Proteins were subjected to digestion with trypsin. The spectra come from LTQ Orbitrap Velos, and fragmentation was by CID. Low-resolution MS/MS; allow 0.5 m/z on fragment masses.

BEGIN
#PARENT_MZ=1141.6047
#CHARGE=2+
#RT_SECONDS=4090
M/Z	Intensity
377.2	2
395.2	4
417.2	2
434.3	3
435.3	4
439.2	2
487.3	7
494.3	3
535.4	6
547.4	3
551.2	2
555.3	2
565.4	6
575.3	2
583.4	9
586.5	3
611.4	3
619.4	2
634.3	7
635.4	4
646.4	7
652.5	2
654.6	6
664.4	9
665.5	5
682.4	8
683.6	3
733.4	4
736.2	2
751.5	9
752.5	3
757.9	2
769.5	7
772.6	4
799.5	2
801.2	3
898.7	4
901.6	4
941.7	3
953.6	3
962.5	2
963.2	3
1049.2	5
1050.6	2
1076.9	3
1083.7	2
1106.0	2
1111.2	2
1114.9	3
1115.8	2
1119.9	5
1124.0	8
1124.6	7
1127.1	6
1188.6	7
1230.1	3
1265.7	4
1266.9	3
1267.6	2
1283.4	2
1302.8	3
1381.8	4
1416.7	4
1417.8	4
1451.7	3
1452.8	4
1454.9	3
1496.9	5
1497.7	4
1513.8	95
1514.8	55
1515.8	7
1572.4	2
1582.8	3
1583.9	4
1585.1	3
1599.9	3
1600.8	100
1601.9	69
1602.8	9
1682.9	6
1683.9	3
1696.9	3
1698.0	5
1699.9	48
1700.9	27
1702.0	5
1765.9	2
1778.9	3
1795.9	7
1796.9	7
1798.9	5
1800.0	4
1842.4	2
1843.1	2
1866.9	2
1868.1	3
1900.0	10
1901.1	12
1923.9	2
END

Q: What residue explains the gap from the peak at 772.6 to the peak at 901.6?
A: With a residue mass of 129.0, glutamate (E) matches the gap of 129.0.

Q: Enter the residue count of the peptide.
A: The peptide is 22 residues long.

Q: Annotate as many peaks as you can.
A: 487.3 (y5), 772.6 (y7 +WV), 901.6 (y8 +E), 1188.6 (y11 +GTE), 1302.8 (y12 +N), 1416.7 (y13 +N), 1513.8 (y14 +P), 1600.8 (y15 +S), 1699.9 (y16 +V), 1798.9 (y17 +V), 1900.0 (y18 +T), 1106.0 (y21^2 +PTI), 583.4 (b6), 682.4 (b7 +V), 769.5 (b8 +S), 1381.8 (b14), 1696.9 (b16 +EW), 1795.9 (b17 +V), 1866.9 (b18 +A), 1923.9 (b19 +G), 1582.8 (y15-18), 1682.9 (y16-17), 565.4 (b6-18), 664.4 (b7-18), 751.5 (b8-18), 962.5 (b10-18), 555.3 (a6), 665.5 (b7-18 13C), 752.5 (b8-18 13C), 1417.8 (y13 13C), 1514.8 (y14 13C), 1601.9 (y15 13C), 1683.9 (y16-17 13C), 1700.9 (y16 13C), 1796.9 (b17 13C), 1800.0 (y17 13C), 1901.1 (y18 13C)

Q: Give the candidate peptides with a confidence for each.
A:
1. APTITVVSPNNGTEEWVAGLVK, 0.99

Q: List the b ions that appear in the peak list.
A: b6, b7, b8, b14, b16, b17, b18 and b19.

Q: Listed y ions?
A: y5, y7, y8, y11, y12, y13, y14, y15, y16, y17, y18 and y21.

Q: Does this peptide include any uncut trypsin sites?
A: Zero missed sites.

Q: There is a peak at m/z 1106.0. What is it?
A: You are looking at y21^2 at m/z 1106.0, which corresponds to the last 21 residues (PTITVVSPNNGTEEWVAGLVK), charge 2+.